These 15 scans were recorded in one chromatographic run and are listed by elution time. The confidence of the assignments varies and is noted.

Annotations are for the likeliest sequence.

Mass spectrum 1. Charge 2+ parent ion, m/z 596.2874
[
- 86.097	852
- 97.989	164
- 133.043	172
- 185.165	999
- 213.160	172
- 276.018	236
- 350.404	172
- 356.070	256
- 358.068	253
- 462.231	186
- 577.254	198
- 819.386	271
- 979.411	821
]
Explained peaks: imm(L/I) = 86.097; imm(C(cam)) = 133.043; a2 = 185.165; b2 = 213.160; y4 = 462.231; y5 = 577.254; y7 = 819.386; y8 = 979.411
Peptide call: LVC(cam)ELDSAER
Probability: 90%
Calculated monoisotopic mass: 1190.5601 Da
Neutral mass: 1190.560 Da

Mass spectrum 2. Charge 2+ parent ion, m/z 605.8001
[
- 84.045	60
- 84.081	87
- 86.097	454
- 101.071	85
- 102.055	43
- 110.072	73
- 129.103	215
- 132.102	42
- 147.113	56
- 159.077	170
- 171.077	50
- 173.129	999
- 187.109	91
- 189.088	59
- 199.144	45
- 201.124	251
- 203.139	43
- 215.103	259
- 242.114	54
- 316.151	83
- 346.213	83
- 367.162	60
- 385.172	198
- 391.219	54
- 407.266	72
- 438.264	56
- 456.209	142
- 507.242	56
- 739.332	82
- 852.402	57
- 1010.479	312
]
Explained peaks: imm(E-H2O) = 84.045; imm(K-NH3) = 84.081; imm(L/I) = 86.097; imm(E) = 102.055; y1-H2O = 129.103; y1 = 147.113; internal GT = 159.077; a2 = 173.129; b2 = 201.124; y6 = 739.332; y7 = 852.402; y9 = 1010.479
Peptide call: TVGTISNDFEK
Probability: 90%
Calculated monoisotopic mass: 1209.5877 Da
Neutral mass: 1209.586 Da

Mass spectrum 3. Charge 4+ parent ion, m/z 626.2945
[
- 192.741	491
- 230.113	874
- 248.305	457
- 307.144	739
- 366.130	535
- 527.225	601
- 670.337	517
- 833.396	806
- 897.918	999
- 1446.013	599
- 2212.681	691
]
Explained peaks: b2 = 230.113; y2 = 307.144; internal SDY = 366.130; y4 = 527.225; y14++ = 833.396; y15++ = 897.918
Peptide call: TQSDYIESSEHIKDTQIGYC(cam)K
Probability: 90%
Calculated monoisotopic mass: 2501.1380 Da
Neutral mass: 2501.149 Da

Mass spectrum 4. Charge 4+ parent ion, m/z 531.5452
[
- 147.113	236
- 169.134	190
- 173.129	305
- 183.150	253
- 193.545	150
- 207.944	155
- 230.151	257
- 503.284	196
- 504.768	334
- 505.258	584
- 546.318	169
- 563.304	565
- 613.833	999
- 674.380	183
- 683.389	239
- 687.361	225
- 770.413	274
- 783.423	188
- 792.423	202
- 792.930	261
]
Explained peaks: y1 = 147.113; y2-H2O = 230.151; y10-H2O++ = 504.768; y10-NH3++ = 505.258; y6 = 546.318; y11++ = 563.304; y12++ = 613.833; y7 = 683.389; y13++ = 687.361; y8 = 770.413; y15-H2O++ = 783.423; y15++ = 792.423; y15++ M+1 = 792.930
Peptide call: NPVTKPLFTVQQSHGGLATK
Probability: 90%
Calculated monoisotopic mass: 2122.1535 Da
Neutral mass: 2122.152 Da

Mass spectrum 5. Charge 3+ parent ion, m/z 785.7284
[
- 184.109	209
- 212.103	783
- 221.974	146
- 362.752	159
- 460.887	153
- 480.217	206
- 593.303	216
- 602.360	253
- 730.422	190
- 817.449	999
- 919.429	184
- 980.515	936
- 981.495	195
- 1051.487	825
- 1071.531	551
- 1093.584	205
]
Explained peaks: internal NP-CO = 184.109; internal NP = 212.103; b5 = 480.217; b6 = 593.303; y5 = 602.360; y6 = 730.422; y7 = 817.449; b10-H2O = 919.429; y8 = 980.515; b11 = 1051.487; y9 = 1093.584
Peptide call: DAVGHLGDATNPNLYSQSQVLR
Probability: 90%
Calculated monoisotopic mass: 2354.1615 Da
Neutral mass: 2354.163 Da

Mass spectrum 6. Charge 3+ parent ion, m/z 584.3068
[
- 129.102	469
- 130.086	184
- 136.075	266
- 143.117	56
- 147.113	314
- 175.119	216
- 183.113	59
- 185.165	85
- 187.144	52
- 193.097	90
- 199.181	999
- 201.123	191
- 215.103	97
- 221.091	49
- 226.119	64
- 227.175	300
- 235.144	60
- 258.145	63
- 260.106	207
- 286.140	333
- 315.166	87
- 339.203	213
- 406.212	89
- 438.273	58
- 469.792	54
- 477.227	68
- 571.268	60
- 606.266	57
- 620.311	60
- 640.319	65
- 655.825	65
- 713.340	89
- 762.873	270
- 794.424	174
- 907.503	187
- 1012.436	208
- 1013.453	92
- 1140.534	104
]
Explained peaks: y1-H2O = 129.102; y1-NH3 = 130.086; y1 = 147.113; a2 = 199.181; internal VD = 215.103; b2 = 227.175; y2-NH3 = 258.145; internal MQ = 260.106; internal VDA = 286.140; y3 = 406.212; y10++ = 620.311; y5 = 640.319; y11++ = 655.825; y12++ = 713.340; y13++ = 762.873; y8 = 1012.436; y9 = 1140.534
Peptide call: LIVDAVKDEQSFMQK
Probability: 99%
Calculated monoisotopic mass: 1749.8971 Da
Neutral mass: 1749.899 Da

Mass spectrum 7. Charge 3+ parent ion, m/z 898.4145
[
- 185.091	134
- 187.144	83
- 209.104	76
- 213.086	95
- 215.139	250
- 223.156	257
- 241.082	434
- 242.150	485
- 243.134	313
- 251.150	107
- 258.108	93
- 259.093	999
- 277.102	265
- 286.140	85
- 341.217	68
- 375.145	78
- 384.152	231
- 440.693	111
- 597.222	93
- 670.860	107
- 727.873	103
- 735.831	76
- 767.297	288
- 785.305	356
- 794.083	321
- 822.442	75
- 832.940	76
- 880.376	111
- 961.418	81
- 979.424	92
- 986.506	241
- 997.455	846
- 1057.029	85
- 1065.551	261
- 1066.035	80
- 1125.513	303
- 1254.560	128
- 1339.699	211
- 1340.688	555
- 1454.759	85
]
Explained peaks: internal TL-CO = 187.144; b2 = 209.104; internal TL = 215.139; internal LE = 243.134; internal QE = 258.108; y2-H2O = 259.093; y2 = 277.102; internal LVQ = 341.217; b8-H2O++ = 384.152; b9-H2O++ = 440.693; b6 = 597.222; b8-H2O = 767.297; b8 = 785.305; b9-H2O = 880.376; b10 = 997.455; b11 = 1125.513; b12 = 1254.560
Peptide call: HADGSESTLVQENTTTETVTTTLEE
Probability: 90%
Calculated monoisotopic mass: 2692.2199 Da
Neutral mass: 2692.222 Da

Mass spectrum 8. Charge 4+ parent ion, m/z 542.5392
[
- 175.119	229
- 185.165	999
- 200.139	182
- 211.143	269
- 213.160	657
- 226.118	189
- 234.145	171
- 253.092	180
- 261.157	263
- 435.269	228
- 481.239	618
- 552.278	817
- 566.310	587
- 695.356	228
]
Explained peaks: a2 = 185.165; internal PL = 211.143; b2 = 213.160; y2 = 261.157; y4 = 481.239; y5 = 552.278
Peptide call: LVFTHGKPLLTC(cam)TFAGYNK
Probability: 60%
Neutral mass: 2166.128 Da

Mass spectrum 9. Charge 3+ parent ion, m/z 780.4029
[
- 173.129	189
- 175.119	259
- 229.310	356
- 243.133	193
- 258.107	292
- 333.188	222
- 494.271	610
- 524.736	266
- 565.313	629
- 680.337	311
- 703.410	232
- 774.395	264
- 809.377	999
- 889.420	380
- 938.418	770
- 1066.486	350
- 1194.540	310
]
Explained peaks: y1 = 175.119; internal IE = 243.133; internal QE = 258.107; y4 = 494.271; y9-H2O++ = 524.736; y5 = 565.313; y6 = 680.337; b7 = 703.410; precursor-H2O+++ = 774.395; y7 = 809.377; y8 = 938.418; y9 = 1066.486; y11 = 1194.540
Peptide call: VKFTAGVLSIEGAQEEDAGVYR
Probability: 90%
Calculated monoisotopic mass: 2338.1805 Da
Neutral mass: 2338.187 Da

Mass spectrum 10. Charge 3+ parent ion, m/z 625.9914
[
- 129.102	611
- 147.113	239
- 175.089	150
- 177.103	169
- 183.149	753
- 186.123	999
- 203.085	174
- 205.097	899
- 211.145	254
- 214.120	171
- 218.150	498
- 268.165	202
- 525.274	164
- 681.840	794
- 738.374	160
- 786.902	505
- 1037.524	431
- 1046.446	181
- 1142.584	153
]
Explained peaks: y1-H2O = 129.102; y1 = 147.113; internal MA-CO = 175.089; a2 = 177.103; internal PL-CO = 183.149; internal MA = 203.085; b2 = 205.097; internal PL = 211.145; y2 = 218.150; internal PLG = 268.165; y14++ = 681.840; y15++ = 738.374; y16++ = 786.902; y12 = 1142.584
Peptide call: FGVPLGYGGPHAGFMAVAK
Probability: 90%
Calculated monoisotopic mass: 1874.9502 Da
Neutral mass: 1874.952 Da

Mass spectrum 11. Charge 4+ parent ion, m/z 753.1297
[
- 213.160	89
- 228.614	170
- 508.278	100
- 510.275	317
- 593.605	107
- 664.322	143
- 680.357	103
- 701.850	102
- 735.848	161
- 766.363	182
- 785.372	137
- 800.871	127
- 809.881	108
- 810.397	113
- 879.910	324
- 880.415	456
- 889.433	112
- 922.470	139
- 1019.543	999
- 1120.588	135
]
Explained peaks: b2 = 213.160; y8++ = 510.275; b18+++ = 664.322; y5 = 680.357; b12++ = 701.850; b13++ = 766.363; b14-H2O++ = 800.871; b14++ = 809.881; b16-H2O++ = 879.910; b16-NH3++ = 880.415; y7 = 922.470; y8 = 1019.543; y9 = 1120.588
Peptide call: VLHIDRNNYYGGESASLTPLEQLYEK
Probability: 90%
Calculated monoisotopic mass: 3008.4880 Da
Neutral mass: 3008.490 Da

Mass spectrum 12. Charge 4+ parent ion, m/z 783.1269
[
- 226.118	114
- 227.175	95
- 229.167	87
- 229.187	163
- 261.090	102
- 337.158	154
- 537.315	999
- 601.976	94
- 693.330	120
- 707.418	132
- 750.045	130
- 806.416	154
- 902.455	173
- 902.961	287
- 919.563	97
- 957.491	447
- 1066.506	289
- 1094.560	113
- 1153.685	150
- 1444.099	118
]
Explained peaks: b3 = 337.158; y15+++ = 601.976; b6 = 693.330; b7 = 806.416; y15++ = 902.455; y15++ M+1 = 902.961; y8 = 957.491; b9 = 1066.506; y9 = 1094.560
Peptide call: AQHIDQLMEMEPQLEELHPDELENIK
Probability: 90%
Calculated monoisotopic mass: 3128.4795 Da
Neutral mass: 3128.478 Da

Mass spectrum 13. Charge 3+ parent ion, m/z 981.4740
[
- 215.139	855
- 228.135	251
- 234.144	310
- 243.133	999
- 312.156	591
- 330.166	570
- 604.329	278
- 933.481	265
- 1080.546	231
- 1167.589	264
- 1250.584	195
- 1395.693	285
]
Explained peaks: a2 = 215.139; internal LN = 228.135; y2 = 234.144; b2 = 243.133; b3-H2O = 312.156; b3 = 330.166; y5 = 604.329; y8 = 933.481; y9 = 1080.546; y10 = 1167.589; y21++ = 1250.584; y12 = 1395.693
Peptide call: LESLNDFWANDNKVESFSEIEQLSK
Probability: 90%
Calculated monoisotopic mass: 2941.3981 Da
Neutral mass: 2941.400 Da

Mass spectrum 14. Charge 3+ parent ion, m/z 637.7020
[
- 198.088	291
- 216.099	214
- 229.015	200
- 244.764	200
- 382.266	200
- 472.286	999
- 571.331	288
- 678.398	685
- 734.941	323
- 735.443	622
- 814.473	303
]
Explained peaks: b3-H2O = 198.088; b3 = 216.099; y4 = 472.286; y10++ = 571.331; y12++ = 678.398; y13++ = 734.941; y7 = 814.473
Peptide call: GGTNIITLLDVVKDPISR
Probability: 90%
Calculated monoisotopic mass: 1910.0837 Da
Neutral mass: 1910.084 Da

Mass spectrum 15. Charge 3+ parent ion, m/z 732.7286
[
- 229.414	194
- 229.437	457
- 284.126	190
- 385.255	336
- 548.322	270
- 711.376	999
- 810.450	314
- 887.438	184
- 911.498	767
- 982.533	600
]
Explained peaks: internal PAD = 284.126; y3 = 385.255; y4 = 548.322; y5 = 711.376; y6 = 810.450; y7 = 911.498; y8 = 982.533
Peptide call: ITPADATVFGQLATVYYPIR
Probability: 90%
Calculated monoisotopic mass: 2195.1627 Da
Neutral mass: 2195.164 Da

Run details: The sample originates from Caenorhabditis elegans. Young adult worms sonicated in PTS buffer; biotinylated proteins enriched on streptavidin agarose; reduced, alkylated, trypsin digested, detergent removed, C18 desalted. Experimental condition: material: whole animals, neuronal proteins labelled by TurboID; genotype: pan-neuronal pkc-1(A160E) gain of function; pan-neuronal TurboID; time: young adult; extract: streptavidin-enriched proteins, total peptides. For digestion, trypsin was used. MS/MS on Q Exactive HF, fragmentation by HCD.